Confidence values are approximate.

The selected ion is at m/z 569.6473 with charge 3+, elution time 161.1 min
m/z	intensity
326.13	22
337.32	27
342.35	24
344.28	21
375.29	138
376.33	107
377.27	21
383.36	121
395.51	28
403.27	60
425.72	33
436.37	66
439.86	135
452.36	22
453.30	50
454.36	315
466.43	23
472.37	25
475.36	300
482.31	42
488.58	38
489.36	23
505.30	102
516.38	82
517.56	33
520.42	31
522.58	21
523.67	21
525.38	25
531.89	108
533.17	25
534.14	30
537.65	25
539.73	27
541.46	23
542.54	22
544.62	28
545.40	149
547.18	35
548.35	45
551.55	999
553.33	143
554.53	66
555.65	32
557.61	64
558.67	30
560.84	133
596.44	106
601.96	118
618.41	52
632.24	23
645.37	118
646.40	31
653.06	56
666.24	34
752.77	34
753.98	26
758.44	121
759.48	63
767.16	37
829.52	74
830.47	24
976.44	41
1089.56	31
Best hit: [+229.1629]-DHAPDLALELIDR 99%
PTMs: a TMT 6/10/11-plex tag on the N-terminus | Molecular formula: C72[13C]4H124N19[15N]O24 | Explained intensity: 40% | Backbone bonds with an ion: 8 of 12 | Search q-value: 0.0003 | Protein's organism: Mus musculus
Peaks accounted for:
  454.36 a(2)
  475.36 b(7)^2
  553.33 b(3)
  439.86 b(6)^2
  383.36 b(5)^2
  758.44 y(6)
  645.37 y(5)
  531.89 b(8)^2
  596.44 b(9)^2
  516.38 y(4)
  829.52 y(7)
  759.48 y(6) iso1
  403.27 y(3)
  653.06 b(10)^2
  482.31 b(2)
  517.56 y(4) iso1
  646.40 y(5) iso1
  525.38 a(3)
  830.47 y(7) iso1

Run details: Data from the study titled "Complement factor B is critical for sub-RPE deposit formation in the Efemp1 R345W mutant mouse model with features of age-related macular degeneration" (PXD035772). The sample under study is from Mus musculus. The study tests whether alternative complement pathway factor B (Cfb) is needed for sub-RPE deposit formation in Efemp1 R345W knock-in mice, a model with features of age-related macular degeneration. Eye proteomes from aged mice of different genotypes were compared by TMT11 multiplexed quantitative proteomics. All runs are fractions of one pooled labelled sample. Cleaved with trypsin. Setup: Orbitrap Fusion Lumos, CID. Expect fragment mass errors of up to 0.5 m/z.